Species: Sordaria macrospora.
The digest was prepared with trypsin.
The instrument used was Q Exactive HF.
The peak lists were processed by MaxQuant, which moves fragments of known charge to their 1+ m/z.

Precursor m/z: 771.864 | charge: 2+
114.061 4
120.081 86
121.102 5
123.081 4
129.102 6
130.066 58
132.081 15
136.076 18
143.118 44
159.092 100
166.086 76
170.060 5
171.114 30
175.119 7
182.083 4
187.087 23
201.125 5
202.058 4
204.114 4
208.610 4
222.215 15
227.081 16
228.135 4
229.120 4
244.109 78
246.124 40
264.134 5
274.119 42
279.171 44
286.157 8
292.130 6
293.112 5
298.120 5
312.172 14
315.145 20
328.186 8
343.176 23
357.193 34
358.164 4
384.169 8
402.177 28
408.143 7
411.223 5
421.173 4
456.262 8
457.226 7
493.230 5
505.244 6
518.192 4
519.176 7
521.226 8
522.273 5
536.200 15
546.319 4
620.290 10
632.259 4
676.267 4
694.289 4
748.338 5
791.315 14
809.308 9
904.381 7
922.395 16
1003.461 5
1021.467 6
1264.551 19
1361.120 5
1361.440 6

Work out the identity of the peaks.
166.09 (y1), 279.17 (y2), 522.27 (y4), 274.12 (b2), 402.18 (b3), 694.29 (b5), 809.31 (b6), 922.40 (b7), 1021.47 (b8), 1264.55 (b10), 384.17 (b3-H2O), 676.27 (b5-H2O), 791.32 (b6-H2O), 904.38 (b7-H2O), 1003.46 (b8-H2O), 246.12 (a2), 143.12 (int(GL-CO)), 171.11 (int(GL)), 201.13 (int(DL-CO)), 229.12 (int(DL)), 244.11 (int(WG)), 264.13 (int(QY-CO)), 286.16 (int(VW)), 292.13 (int(QY)), 293.11 (int(YE)), 315.15 (int(WQ)), 328.19 (int(DLV)), 343.18 (int(VWG)), 357.19 (int(WGL)), 358.16 (int(EDL)), 408.14 (int(YED)), 421.17 (int(QYE)), 456.26 (int(LVWG)), 457.23 (int(EDLV)), 521.23 (int(YEDL)), 536.20 (int(QYED)), 120.08 (immonium F), 136.08 (immonium Y), 159.09 (immonium W)

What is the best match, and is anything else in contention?
SWQYEDLVWGLF
Confidence: 99%